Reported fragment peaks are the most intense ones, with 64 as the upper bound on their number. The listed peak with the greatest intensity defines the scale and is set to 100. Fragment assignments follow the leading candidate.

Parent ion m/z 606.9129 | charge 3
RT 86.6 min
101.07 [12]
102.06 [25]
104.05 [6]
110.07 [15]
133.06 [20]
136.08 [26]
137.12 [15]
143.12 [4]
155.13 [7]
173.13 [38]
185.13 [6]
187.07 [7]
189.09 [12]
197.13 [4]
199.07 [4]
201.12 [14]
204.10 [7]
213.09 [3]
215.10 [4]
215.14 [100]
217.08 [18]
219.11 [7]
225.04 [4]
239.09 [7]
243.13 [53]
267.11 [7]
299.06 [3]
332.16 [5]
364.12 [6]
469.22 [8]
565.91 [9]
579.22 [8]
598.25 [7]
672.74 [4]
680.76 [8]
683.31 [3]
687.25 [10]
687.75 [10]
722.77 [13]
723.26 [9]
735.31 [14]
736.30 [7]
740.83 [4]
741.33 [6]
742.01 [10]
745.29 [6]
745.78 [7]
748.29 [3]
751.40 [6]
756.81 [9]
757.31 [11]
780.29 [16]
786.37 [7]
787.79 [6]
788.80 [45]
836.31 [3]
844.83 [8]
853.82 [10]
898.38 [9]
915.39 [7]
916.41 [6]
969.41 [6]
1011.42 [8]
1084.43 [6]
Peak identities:
215.14 → a2
243.13 → b2
788.80 → y13++
136.08 → imm(Y)
102.06 → imm(E)
133.06 → y1
217.08 → int(ES)
780.29 → y13-NH3++
110.07 → imm(H)
735.31 → y6
101.07 → imm(Q)
189.09 → int(ES-CO)
898.38 → y7
680.76 → y11++
469.22 → y4
745.78 → y12++ iso1
204.10 → y2
187.07 → y2-NH3
364.12 → int(SEM(ox))
969.41 → y8
745.29 → y12++
104.05 → imm(M)
332.16 → y3
199.07 → int(ES-H2O)
Top hit: LESEM(ox)EDAYHEHQAN, 99%
Chemical formula: C74H107N21O31S
Mass error: +0.3 ppm
From protein: Splicing factor, proline- and glutamine-rich (SFPQ, P23246)
Residues: 519-533
Taxon: Homo sapiens
Neutral mass: 1817.717 Da
Residues whose order the peaks leave open: L1-E2, M5-D7, H10-E11

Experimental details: Derived from Homo sapiens. The sample: material: breast tumour tissue (FFPE) spiked with super-SILAC mix. Fragmentation mode: HCD.